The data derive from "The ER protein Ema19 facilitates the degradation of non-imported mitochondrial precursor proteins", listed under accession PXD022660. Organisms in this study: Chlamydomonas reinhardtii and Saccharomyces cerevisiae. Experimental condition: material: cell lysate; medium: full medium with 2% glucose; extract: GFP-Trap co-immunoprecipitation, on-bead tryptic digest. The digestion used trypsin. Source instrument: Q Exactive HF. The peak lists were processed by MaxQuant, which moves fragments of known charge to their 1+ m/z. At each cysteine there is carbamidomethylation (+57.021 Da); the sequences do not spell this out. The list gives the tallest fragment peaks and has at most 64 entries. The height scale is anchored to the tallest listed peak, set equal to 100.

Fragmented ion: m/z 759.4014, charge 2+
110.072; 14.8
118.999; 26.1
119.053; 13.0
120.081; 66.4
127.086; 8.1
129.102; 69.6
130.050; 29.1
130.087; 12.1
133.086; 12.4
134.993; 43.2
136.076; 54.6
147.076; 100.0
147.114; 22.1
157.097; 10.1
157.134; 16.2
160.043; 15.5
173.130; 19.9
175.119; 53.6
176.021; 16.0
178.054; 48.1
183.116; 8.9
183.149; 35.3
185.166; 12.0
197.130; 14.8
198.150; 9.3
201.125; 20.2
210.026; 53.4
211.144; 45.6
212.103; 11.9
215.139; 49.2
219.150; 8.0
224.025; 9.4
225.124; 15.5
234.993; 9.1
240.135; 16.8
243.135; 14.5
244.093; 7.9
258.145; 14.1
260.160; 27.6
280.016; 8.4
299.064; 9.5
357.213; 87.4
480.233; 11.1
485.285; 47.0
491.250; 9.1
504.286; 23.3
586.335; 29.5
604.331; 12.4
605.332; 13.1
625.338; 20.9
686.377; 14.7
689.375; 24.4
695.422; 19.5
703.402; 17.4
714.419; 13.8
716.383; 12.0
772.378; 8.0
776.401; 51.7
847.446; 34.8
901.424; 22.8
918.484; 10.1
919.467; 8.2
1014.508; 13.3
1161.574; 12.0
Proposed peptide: EIENATKDIFPLQ
Confidence in the match: very likely, 90%
Modified residues: none | Elemental formula: C68H108N16O23 | Error: +7.2 ppm | Explained intensity: 29% | Cleavages seen: 6 of 12 | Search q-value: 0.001 | Termini: one end was not made by the enzyme | Order taken from the database: E1-I2, E3-D8
Peak labels:
120.081 F immonium
130.050 y1-NH3
147.076 y1
215.139 a2
225.124 b2-H2O
243.135 b2
260.160 y2
357.213 y3
504.286 y4
901.424 b8
1014.508 b9
1161.574 b10